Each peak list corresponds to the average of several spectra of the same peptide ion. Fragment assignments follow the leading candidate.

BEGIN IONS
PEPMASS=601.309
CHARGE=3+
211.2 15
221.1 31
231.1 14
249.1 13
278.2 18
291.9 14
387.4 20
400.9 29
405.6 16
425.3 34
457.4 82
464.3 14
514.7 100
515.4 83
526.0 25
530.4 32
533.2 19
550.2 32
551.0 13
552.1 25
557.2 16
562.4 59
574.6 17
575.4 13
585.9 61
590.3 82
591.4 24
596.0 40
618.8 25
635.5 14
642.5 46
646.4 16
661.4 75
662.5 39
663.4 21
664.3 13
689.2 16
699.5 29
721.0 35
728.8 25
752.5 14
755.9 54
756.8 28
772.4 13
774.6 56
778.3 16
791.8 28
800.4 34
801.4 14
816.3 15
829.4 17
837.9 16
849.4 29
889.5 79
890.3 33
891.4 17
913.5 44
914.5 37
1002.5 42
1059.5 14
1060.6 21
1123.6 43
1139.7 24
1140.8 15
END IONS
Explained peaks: y4 = 533.2, y5 +G = 590.3, y6 +A = 661.4, y8 +DI = 889.5, y9 +L = 1002.5, y10 +H = 1139.7, y13++ +NWA = 755.9, y14++ +Y = 837.9, b6 = 800.4, b6++ = 400.9, b7 +L = 913.5, b7++ = 457.4, b8++ +D = 514.7, b11++ +IAG = 635.5, b5-NH3 = 646.4, a6 = 772.4, y5 isotope = 591.4, y6 isotope = 662.5, b6 isotope = 801.4, y8 isotope = 890.3, y10 isotope = 1140.8
Best hit: KYNWAHLDIAGTAWR - high
Modifications: none
Formula: C84H120N24O21
Share of listed intensity explained: 42%
Protein match: Cytosol aminopeptidase (pepA, P68767)
Organism: Escherichia coli

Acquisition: The sample was taken from Escherichia coli. Method used for fragmentation: HCD. Low-resolution MS/MS; allow 0.5 m/z on fragment masses.